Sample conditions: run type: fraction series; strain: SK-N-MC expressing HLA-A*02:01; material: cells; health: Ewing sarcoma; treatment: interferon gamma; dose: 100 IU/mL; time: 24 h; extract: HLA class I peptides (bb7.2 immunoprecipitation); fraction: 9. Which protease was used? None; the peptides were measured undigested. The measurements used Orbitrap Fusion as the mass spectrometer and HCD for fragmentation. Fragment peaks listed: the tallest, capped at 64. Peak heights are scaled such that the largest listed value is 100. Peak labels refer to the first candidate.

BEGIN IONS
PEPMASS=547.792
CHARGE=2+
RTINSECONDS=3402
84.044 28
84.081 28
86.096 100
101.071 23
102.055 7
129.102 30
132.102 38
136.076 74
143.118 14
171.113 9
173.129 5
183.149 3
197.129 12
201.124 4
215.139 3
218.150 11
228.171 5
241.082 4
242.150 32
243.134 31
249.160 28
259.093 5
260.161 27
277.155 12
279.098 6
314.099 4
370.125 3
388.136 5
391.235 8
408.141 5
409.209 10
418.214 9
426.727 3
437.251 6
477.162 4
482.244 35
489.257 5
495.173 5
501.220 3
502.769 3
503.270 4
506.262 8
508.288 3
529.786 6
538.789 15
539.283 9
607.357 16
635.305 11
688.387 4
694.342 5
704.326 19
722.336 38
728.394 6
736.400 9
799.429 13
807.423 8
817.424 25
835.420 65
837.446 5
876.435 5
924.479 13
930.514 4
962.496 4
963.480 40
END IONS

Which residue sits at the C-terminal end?
Leucine or isoleucine, written L/I.

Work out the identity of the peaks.
132.10 is y1+, 260.16 is y2+, 228.17 is b2+, 391.24 is b3+, 506.26 is b4+, 635.31 is b5+, 722.34 is b6+, 835.42 is b7+, 418.21 is b7++, 963.48 is b8+, 482.24 is b8++, 242.15 is y2-H2O+, 243.13 is y2-NH3+, 704.33 is b6-H2O+, 409.21 is b7-H2O++, 694.34 is a6+, 807.42 is a7+, 538.79 is precursor-H2O++, 173.13 is int(SI-CO), 201.12 is int(SI), 279.10 is int(YD), 408.14 is int(YDE), 495.17 is int(YDES), 84.04 is imm E-H2O, 84.08 is imm K-NH3, 86.10 is imm L/I, 101.07 is imm Q, 102.06 is imm E, 136.08 is imm Y

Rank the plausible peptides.
KVYDESIQL
Certainty: 0.99
Probable second peptide in the scan: GLSTEGIYRV (2+), giving 171.11 is b2+, 437.25 is y3+, 607.36 is y5+, 736.40 is y6+, 837.45 is y7+, 924.48 is y8+